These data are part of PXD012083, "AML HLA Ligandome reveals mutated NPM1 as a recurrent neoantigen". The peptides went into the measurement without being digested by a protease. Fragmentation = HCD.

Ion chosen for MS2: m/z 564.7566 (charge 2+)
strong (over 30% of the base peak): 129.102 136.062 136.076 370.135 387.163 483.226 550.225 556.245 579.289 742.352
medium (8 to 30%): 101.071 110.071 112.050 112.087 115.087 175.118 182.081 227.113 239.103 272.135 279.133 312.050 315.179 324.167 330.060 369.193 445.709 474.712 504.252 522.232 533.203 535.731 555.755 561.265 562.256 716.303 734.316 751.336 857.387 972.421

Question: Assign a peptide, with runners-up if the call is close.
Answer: RDDYPSRGY 0.99

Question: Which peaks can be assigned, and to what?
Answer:
immonium R-NH3: 112.087
immonium Y: 136.076
y1: 182.081
y2: 239.103
b2: 272.135
b3-NH3: 370.135
b3: 387.163
b7^2: 445.709
a4: 522.232
b4-NH3: 533.203
b4: 550.225
precursor-H2O^2: 555.755
precursor-NH3^2: 556.245
y5-NH3: 562.256
y5: 579.289
b6-H2O: 716.303
b6: 734.316
y6: 742.352
y7: 857.387

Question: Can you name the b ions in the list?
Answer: b2, b3, b4, b6 and b7.

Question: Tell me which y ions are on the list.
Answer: y1, y2, y5, y6 and y7.

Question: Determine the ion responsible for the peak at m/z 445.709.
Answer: The ion at m/z 445.709 is b7^2, corresponding to the first 7 residues (RDDYPSR), charge 2+.

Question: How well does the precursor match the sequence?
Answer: Theory gives m/z 564.7571; the error is then -0.8 ppm.